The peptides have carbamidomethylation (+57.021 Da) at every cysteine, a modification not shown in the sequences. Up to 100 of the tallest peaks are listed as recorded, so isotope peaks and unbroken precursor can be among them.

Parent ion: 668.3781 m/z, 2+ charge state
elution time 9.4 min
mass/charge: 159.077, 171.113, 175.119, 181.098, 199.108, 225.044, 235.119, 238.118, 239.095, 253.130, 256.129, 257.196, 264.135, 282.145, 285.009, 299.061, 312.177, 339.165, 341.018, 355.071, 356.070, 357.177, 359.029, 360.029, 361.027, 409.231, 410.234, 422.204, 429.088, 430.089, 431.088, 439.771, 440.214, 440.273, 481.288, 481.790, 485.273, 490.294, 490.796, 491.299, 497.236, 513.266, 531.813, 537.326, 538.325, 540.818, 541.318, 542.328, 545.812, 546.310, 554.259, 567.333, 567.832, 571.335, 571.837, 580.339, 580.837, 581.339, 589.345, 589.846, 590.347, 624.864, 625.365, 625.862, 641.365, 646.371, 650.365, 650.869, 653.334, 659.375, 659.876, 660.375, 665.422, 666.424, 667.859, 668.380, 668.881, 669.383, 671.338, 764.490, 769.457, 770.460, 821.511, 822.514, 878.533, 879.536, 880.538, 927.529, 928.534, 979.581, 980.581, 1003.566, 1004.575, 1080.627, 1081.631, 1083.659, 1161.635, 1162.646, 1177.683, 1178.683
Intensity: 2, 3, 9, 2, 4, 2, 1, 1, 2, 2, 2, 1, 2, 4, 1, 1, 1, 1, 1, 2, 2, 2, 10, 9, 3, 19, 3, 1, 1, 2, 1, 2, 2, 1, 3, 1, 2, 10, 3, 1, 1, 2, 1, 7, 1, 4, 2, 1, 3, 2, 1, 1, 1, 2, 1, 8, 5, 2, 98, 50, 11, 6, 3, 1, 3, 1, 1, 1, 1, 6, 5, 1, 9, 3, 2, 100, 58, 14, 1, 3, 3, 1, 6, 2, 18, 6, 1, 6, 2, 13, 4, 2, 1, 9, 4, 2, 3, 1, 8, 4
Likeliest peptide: SAPTTGGVKKPHR
Reliability: 99%
Precursor error: -0.2 ppm | Cleavages seen: 12 of 12 | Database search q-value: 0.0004 | Order taken from the database: none
Peak assignments: 668.38: parent 2+ | 589.35: y11 2+ | 668.88: parent 2+ 13C | 589.85: y11 2+ 13C | 409.23: y3 | 878.53: y8 | 669.38: parent 2+ 13C2 | 979.58: y9 | 590.35: y11 2+ 13C2 | 490.29: y9 2+ | 665.42: y5 | 175.12: y1 | 1080.63: y10 | 1177.68: y11 | 580.34: y11-H2O 2+ | 537.33: y4 | 879.54: y8 13C | 659.38: parent-H2O 2+ | 821.51: y7 | 624.86: y12 2+ | 927.53: b10 | 659.88: parent-H2O 2+ 13C | 580.84: y11-H2O 2+ 13C | 199.11: int PT | 540.82: y10 2+ | 980.58: y9 13C | 1081.63: y10 13C | 1178.68: y11 13C | 1161.64: b12 | 171.11: int PT-CO | 490.80: y9 2+ 13C | 625.37: y12 2+ 13C | 410.23: y3 13C | 764.49: y6 | 666.42: y5 13C | 481.29: y9-H2O 2+ | 541.32: y10 2+ 13C | 439.77: y8 2+ | 928.53: b10 13C | 159.08: b2 | 581.34: y11-H2O 2+ 13C2 | 513.27: int PTTGGV | 822.51: y7 13C | 440.21: b5-H2O | 256.13: b3 | 357.18: b4 | 181.10: int PT-H2O | 671.34: b8 | 538.33: y4 13C | 1162.65: b12 13C | 481.79: y9-H2O 2+ 13C | 491.30: y9 2+ 13C2 | 531.81: y10-H2O 2+ | 339.17: b4-H2O | 660.38: parent-H2O 2+ 13C2 | 554.26: b7-H2O | 257.20: int KK | 235.12: int PH | 312.18: y2 | 497.24: b6-H2O | 440.27: y8 2+ 13C | 880.54: y8 13C2 | 625.86: y12 2+ 13C2 | 238.12: b3-H2O

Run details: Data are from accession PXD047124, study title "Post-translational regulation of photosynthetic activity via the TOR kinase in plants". The sample was obtained from Nicotiana benthamiana. Conditions of this sample: material: leaf; treatment: AZD-8055 (TOR inhibitor); dose: 10 µM. Digestion protease: trypsin. Instrument = Q Exactive; fragmentation = HCD.